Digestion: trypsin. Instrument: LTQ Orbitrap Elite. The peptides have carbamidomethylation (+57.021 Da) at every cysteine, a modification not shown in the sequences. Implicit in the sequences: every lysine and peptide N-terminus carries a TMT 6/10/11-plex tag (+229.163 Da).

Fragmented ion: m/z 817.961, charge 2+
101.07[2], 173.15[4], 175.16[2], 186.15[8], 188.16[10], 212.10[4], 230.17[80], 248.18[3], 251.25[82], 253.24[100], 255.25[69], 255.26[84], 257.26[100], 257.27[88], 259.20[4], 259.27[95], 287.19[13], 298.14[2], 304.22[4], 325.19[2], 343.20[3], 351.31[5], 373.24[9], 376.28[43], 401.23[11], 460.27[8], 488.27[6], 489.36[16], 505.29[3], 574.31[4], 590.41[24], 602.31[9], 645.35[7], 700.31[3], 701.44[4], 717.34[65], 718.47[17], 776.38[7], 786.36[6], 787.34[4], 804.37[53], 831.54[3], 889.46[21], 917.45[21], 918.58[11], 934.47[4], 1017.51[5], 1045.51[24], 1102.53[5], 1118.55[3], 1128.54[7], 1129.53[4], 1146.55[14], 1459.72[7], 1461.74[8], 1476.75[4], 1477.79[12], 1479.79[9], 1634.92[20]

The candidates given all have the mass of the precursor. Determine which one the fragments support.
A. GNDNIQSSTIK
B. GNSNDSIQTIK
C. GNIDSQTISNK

Answer: B

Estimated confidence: 99%
Labelled peaks:
y1+	376.28
y2+	489.36
y3+	590.41
y4+	718.47
y5+	831.54
y6+	918.58
b1+	287.19
b2+	401.23
b3+	488.27
b4+	602.31
b5+	717.34
b6+	804.37
b7+	917.45
b8+	1045.51
b9+	1146.55
y4-NH3+	701.44
b5-NH3+	700.31
b6-H2O+	786.36
b6-NH3+	787.34
b9-H2O+	1128.54
b9-NH3+	1129.53
a1+	259.20
a2+	373.24
a3+	460.27
a4+	574.31
a6+	776.38
a7+	889.46
a8+	1017.51
precursor+	1634.92
int. IQT-H2O	325.19
int. IQT	343.20
immonium Q	101.07
intact tag	230.17